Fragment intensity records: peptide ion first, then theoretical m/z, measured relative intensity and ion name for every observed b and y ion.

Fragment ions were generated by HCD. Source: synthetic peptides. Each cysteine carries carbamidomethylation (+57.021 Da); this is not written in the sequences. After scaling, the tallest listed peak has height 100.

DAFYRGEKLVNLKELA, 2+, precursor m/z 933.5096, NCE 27
187.0713 1 "b2"
332.1816 1 "y3"
334.1397 3 "b3"
460.2766 14 "y4"
540.7773 1 "b9 2+"
573.3607 4 "y5"
590.3115 1 "b10 2+"
647.3329 3 "b11 2+"
653.3042 4 "b5"
687.4036 7 "y6"
703.8750 9 "b12 2+"
767.9225 57 "b13 2+"
786.4720 3 "y7"
832.4437 79 "b14 2+"
839.3682 7 "b7"
875.9962 15 "y15 2+"
888.9858 100 "b15 2+"
899.5560 2 "y8"
967.4632 5 "b8"
1027.6510 1 "y9"
1080.5472 6 "b9"
1179.6157 12 "b10"
1213.7151 1 "y11"
1293.6586 5 "b11"
1406.7427 4 "b12"

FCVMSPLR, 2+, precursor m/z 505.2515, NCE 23
175.1190 2 "y1"
308.1064 70 "b2"
351.7020 1 "y6 2+"
385.2558 10 "y3"
407.1747 26 "b3"
431.7173 18 "y7 2+"
472.2878 26 "y4"
538.2152 3 "b4"
603.3283 64 "y5"
625.2473 2 "b5"
702.3967 100 "y6"
835.3841 1 "b7"
862.4274 10 "y7"

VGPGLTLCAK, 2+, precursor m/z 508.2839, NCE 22
147.1128 1 "y1"
157.0972 2 "b2"
218.1499 1 "y2"
254.1499 1 "b3"
311.1714 1 "b4"
378.1806 1 "y3"
424.2554 5 "b5"
430.2390 100 "y8 2+"
458.7497 23 "y9 2+"
491.2646 2 "y4"
525.3031 1 "b6"
592.3123 8 "y5"
638.3872 1 "b7"
705.3964 2 "y6"
762.4178 3 "y7"
798.4178 1 "b8"
859.4706 3 "y8"
869.4550 1 "b9"
916.4921 3 "y9"

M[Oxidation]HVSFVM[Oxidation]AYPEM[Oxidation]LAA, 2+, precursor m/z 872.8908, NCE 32
161.0921 6 "y2"
274.1761 4 "y3"
285.1016 22 "b2"
384.1700 34 "b3"
421.2115 6 "y4"
432.6908 23 "b7 2+"
468.2093 24 "b8 2+"
471.2020 11 "b4"
549.7410 10 "b9 2+"
550.2542 3 "y5"
598.2674 4 "b10 2+"
618.2704 11 "b5"
647.3069 32 "y6"
662.7887 4 "b11 2+"
717.3389 29 "b6"
736.3064 4 "b12 2+"
810.3702 5 "y7"
864.3743 18 "b7"
935.4114 56 "b8"
1098.4747 100 "b9"
1324.5701 6 "b11"
1471.6055 2 "b12"

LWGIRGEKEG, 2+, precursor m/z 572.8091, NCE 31
205.0819 4 "y2"
300.1707 16 "b2"
333.1768 5 "y3"
357.1921 4 "b3"
423.2274 3 "y8 2+"
470.7718 3 "b8 2+"
516.2671 40 "y9 2+"
535.2931 35 "b9 2+"
626.3773 2 "b5"
675.3420 7 "y6"
788.4261 5 "y7"
812.4413 11 "b7"
845.4476 100 "y8"
940.5363 22 "b8"
1031.5269 28 "y9"

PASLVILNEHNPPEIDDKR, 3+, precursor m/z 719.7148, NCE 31
169.0972 62 "b2"
175.1190 20 "y1"
256.1292 54 "b3"
303.2139 100 "y2"
369.2133 43 "b4"
418.2408 15 "y3"
436.7273 6 "y7 2+"
468.2816 31 "b5"
485.2536 32 "y8 2+"
533.2678 5 "y4"
537.8007 8 "b10 2+"
542.2751 3 "y9 2+"
581.3657 11 "b6"
594.8222 15 "b11 2+"
610.8046 8 "y10 2+"
643.3486 2 "b12 2+"
646.3519 8 "y5"
675.3259 3 "y11 2+"
694.4498 3 "b7"
732.3473 9 "y12 2+"
756.3963 1 "b14 2+"
775.3945 4 "y6"
788.8893 17 "y13 2+"
808.4927 1 "b8"
845.4314 34 "y14 2+"
870.4518 1 "b16 2+"
872.4472 21 "y7"
894.9656 27 "y15 2+"
927.9653 1 "b17 2+"
937.5353 4 "b9"
951.5076 13 "y16 2+"
969.5000 85 "y8"
995.0236 35 "y17 2+"
1030.5422 17 "y18 2+"
1074.5942 3 "b10"
1083.5430 16 "y9"
1188.6372 5 "b11"
1220.6018 5 "y10"
1349.6444 2 "y11"
1463.6874 3 "y12"
1576.7714 2 "y13"

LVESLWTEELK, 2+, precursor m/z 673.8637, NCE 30
147.1128 27 "y1"
213.1598 85 "b2"
260.1969 13 "y2"
342.2024 12 "b3"
389.2395 10 "y3"
429.2344 10 "b4"
518.2820 12 "y4"
619.3297 43 "y5"
805.4091 68 "y6"
918.4931 22 "y7"
1005.5251 51 "y8"
1134.5677 100 "y9"
1233.6361 14 "y10"

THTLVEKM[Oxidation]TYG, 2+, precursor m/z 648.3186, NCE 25
239.1139 100 "b2"
340.1616 32 "b3"
453.2456 12 "b4"
478.7415 3 "y8 2+"
478.7471 3 "b8 2+"
487.1857 3 "y4"
529.2654 20 "y9 2+"
529.2710 20 "b9 2+"
552.3140 19 "b5"
597.7948 11 "y10 2+"
610.8026 40 "b10 2+"
615.2807 14 "y5"
681.3566 16 "b6"
744.3232 18 "y6"
809.4516 8 "b7"
843.3917 19 "y7"
956.4758 32 "y8"
956.4870 32 "b8"
1057.5234 73 "y9"
1057.5347 73 "b9"

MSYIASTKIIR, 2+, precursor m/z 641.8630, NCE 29
175.1190 17 "y1"
219.0798 12 "b2"
382.1431 32 "b3"
401.2871 4 "y3"
451.2951 14 "y8 2+"
532.8268 22 "y9 2+"
576.3428 21 "y10 2+"
630.4297 10 "y5"
717.4617 38 "y6"
788.4988 100 "y7"
901.5829 31 "y8"
1064.6462 17 "y9"
1151.6783 12 "y10"

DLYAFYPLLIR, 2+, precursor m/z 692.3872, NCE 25
175.1190 6 "y1"
229.1183 49 "b2"
288.2030 6 "y2"
306.2156 3 "y5 2+"
387.7473 2 "y6 2+"
392.1816 73 "b3"
401.2871 3 "y3"
461.2815 3 "y7 2+"
463.2187 48 "b4"
496.8000 1 "y8 2+"
514.3712 2 "y4"
578.3317 12 "y9 2+"
610.2871 18 "b5"
611.4239 96 "y5"
634.8737 1 "y10 2+"
773.3505 6 "b6"
774.4872 85 "y6"
870.4033 1 "b7"
921.5557 100 "y7"
983.4873 1 "b8"
992.5928 74 "y8"
1096.5714 1 "b9"
1155.6561 19 "y9"
1209.6554 1 "b10"

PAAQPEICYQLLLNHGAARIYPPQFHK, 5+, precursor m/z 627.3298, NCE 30
147.1128 9 "y1"
169.0972 11 "b2"
240.1343 13 "b3"
284.1717 12 "y2"
368.1928 100 "b4"
431.2401 5 "y3"
465.2456 8 "b5"
507.9406 5 "y13 3+"
545.9550 4 "y14 3+"
559.2987 1 "y4"
583.6497 11 "y15 3+"
594.2882 65 "b6"
621.3443 20 "y16 3+"
628.8486 2 "y10 2+"
656.3515 4 "y5"
659.0390 27 "y17 3+"
664.3671 2 "y11 2+"
692.8779 20 "y12 2+"
701.7252 10 "y18 3+"
707.3723 29 "b7"
753.4042 19 "y6"
756.0797 20 "y19 3+"
761.4073 20 "y13 2+"
809.4232 25 "y20 3+"
818.4288 29 "y14 2+"
847.1179 7 "y21 3+"
867.4029 12 "b8"
874.9708 30 "y15 2+"
916.4676 4 "y7"
931.5128 29 "y16 2+"
988.0549 32 "y17 2+"
1030.4662 2 "b9"
1052.0841 8 "y18 2+"
1133.6158 5 "y19 2+"

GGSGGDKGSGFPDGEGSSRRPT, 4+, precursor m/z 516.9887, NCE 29
115.0502 3 "b2"
120.0655 1 "y1"
202.0822 2 "b3"
217.1183 1 "y2"
259.1037 1 "b4"
308.6799 1 "y5 2+"
316.1252 1 "b5"
352.1539 1 "b9 2+"
373.2194 1 "y3"
380.6646 1 "b10 2+"
380.7067 4 "y7 2+"
386.8548 69 "y11 3+"
435.8776 1 "y12 3+"
454.1989 1 "b11 2+"
473.7387 27 "y9 2+"
483.8954 1 "y14 3+"
531.2521 23 "y10 2+"
545.6009 1 "y16 3+"
559.2471 2 "b7"
579.7785 100 "y11 2+"
583.9432 1 "y17 3+"
602.9504 5 "y18 3+"
616.2686 1 "b8"
621.9575 16 "y19 3+"
649.2964 1 "b21 3+"
650.9682 11 "y20 3+"
653.3127 1 "y12 2+"
669.9753 1 "y21 3+"
681.8235 3 "y13 2+"
703.3005 2 "b9"
725.3395 1 "y14 2+"
753.8502 4 "y15 2+"
760.3220 9 "b10"
907.3904 4 "b11"

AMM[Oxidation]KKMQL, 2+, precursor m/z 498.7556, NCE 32
132.1019 29 "y1"
203.0849 100 "b2"
260.1605 23 "y2"
350.1203 15 "b3"
369.1790 7 "b6 2+"
391.2010 13 "y3"
397.7168 85 "y6 2+"
433.2083 19 "b7 2+"
463.2370 99 "y7 2+"
519.2960 54 "y4"
606.3102 14 "b5"
647.3909 93 "y5"
737.3507 22 "b6"
794.4263 90 "y6"
865.4092 7 "b7"
925.4668 8 "y7"

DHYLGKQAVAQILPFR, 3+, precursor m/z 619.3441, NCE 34
175.1190 16 "y1"
210.1237 4 "y3 2+"
253.0931 100 "b2"
266.6657 1 "y4 2+"
322.1874 3 "y2"
357.6821 1 "b6 2+"
387.2371 1 "y6 2+"
416.1565 43 "b3"
419.2401 52 "y3"
421.7114 6 "b7 2+"
457.2299 17 "b8 2+"
506.7642 6 "b9 2+"
529.2405 13 "b4"
532.3242 42 "y4"
542.2827 4 "b10 2+"
586.2620 8 "b5"
606.3120 5 "b11 2+"
635.8851 2 "y11 2+"
645.4083 34 "y5"
662.8541 2 "b12 2+"
664.3959 3 "y12 2+"
714.3569 5 "b6"
720.9379 3 "y13 2+"
773.4669 27 "y6"
802.4696 6 "y14 2+"
842.4155 2 "b7"
844.5040 47 "y7"
913.4526 4 "b8"
943.5724 10 "y8"
1012.5211 1 "b9"
1014.6095 10 "y9"
1083.5582 2 "b10"
1142.6681 4 "y10"
1211.6167 1 "b11"
1327.7844 1 "y12"